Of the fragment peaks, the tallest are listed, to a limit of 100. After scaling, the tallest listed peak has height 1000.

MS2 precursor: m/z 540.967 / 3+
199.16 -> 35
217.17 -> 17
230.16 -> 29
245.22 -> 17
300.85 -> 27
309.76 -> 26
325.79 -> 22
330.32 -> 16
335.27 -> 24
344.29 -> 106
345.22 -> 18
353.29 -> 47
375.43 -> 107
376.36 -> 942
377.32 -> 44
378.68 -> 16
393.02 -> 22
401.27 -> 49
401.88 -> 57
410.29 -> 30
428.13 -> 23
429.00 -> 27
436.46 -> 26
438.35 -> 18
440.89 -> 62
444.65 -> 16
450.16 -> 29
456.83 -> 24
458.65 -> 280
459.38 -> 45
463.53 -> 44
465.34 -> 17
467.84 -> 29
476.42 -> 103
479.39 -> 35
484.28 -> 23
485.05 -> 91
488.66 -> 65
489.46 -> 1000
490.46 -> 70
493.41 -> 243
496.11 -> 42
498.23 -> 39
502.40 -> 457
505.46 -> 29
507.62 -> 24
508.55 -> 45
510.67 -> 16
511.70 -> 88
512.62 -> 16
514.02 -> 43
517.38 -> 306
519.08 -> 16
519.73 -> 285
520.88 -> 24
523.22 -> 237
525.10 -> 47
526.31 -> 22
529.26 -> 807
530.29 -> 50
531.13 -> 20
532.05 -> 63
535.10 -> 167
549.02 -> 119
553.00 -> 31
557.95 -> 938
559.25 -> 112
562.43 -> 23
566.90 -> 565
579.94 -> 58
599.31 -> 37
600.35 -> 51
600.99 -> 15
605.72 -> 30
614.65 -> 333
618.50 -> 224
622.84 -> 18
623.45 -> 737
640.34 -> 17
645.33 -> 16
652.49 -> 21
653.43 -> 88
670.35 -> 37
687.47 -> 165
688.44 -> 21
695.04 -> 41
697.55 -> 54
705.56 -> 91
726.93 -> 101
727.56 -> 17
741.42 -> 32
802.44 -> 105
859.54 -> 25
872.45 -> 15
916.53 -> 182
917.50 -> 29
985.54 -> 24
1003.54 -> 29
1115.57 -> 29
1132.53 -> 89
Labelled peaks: 376.36 y1 | 489.46 y2 | 618.50 y3 | 705.56 y4 | 410.29 y5^2 | 467.84 y6^2 | 532.05 y7^2 | 687.47 b4 | 802.44 b5 | 916.53 b6 | 1003.54 b7 | 502.40 b7^2 | 1132.53 b8 | 566.90 b8^2 | 623.45 b9^2 | 985.54 b7-H2O | 493.41 b7-H2O^2 | 557.95 b8-H2O^2 | 614.65 b9-H2O^2 | 344.29 b4^2 or y4-H2O^2 | 458.65 b6^2 or y6-H2O^2 | 535.10 precursor-H2O^3 | 377.32 y1 isotope | 490.46 y2 isotope | 688.44 b4 isotope | 917.50 b6 isotope
Best hit: [TMT6plex]-DITQDNSELK[TMT6plex] (confidence 99%)
Modified residues: a TMT 6/10/11-plex tag on the N-terminus and a TMT 6/10/11-plex tag on K10
Elemental formula: C63[13C]8H119N15[15N]2O25
Theoretical neutral mass: 1619.8772 Da
Matched intensity: 62%
Backbone bonds with an ion: 7 of 9
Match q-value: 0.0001
Source protein: Transmembrane anterior posterior transformation protein 1 homolog (TAPT1, Q6NXT6)
Position in protein: 536-545
Taxon: Homo sapiens
Precursor neutral mass: 1619.879 Da

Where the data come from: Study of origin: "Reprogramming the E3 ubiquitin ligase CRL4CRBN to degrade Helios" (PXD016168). The sample is from Homo sapiens. Conditions of this sample: run type: fraction series; strain: Jurkat; material: cells; health: T-cell acute lymphoblastic leukemia cell line; time: 4 hours; tmt channels: vehicle (DMSO) x3, ALV1 1 µM, ALV2 1 µM; fraction: 8. The enzyme used for digestion was trypsin. Fragmentation by CID; spectra measured on Orbitrap Fusion Lumos. MS2 resolution: low (0.5 m/z tolerance).